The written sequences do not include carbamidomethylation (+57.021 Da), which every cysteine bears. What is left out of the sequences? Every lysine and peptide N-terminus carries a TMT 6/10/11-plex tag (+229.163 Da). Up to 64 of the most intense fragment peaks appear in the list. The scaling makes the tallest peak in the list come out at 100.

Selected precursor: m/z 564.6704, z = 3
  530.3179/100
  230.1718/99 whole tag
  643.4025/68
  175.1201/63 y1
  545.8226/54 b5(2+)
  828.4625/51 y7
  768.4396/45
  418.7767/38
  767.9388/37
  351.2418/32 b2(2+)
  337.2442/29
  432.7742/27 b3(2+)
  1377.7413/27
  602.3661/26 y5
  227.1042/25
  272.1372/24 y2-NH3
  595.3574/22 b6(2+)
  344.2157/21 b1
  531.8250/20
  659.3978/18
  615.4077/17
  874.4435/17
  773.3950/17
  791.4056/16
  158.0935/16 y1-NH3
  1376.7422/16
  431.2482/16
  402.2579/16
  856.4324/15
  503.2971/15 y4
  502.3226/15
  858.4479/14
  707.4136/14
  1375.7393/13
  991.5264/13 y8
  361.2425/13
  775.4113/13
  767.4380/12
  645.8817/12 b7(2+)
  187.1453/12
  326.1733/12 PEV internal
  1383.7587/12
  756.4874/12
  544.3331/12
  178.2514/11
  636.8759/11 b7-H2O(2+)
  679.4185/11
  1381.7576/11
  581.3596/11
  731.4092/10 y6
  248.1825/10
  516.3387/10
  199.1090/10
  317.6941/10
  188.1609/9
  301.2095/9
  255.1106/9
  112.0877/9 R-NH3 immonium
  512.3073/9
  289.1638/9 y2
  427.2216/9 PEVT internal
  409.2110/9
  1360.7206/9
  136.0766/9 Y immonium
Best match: NKYPEVTINR
Certainty: high
Runners-up: nothing close
Chemical formula: C70[13C]8H128N18[15N]2O21; Calculated mass: 1690.9772 Da; Bond coverage: 9 of 9; Taxon: Desulfitobacterium hafniense; Precursor neutral mass: 1690.989 Da; Order taken from the database: none

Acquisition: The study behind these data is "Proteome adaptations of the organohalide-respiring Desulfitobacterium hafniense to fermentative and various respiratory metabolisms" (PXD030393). Origin (species): Desulfitobacterium hafniense DCB-2. Desulfitobacterium hafniense strain DCB-2 was grown in six conditions (pyruvate fermentation and five respiratory combinations of electron donors: pyruvate, lactate, H2; and acceptors: fumarate, the organohalide 3-chloro-4-hydroxyphenylacetate) to identify proteins linked to each energy metabolism. Triplicate cultures (18 samples) were split over two TMT10plex sets with a pooled bridge channel, each set fractionated into 12 OFF-Gel fractions. Experimental condition: strain: DCB-2; material: cells; extract: OFF-Gel peptide fraction; fraction: 12. The digest was prepared with trypsin. Spectra were acquired by HCD fragmentation; the instrument was Orbitrap Fusion Lumos.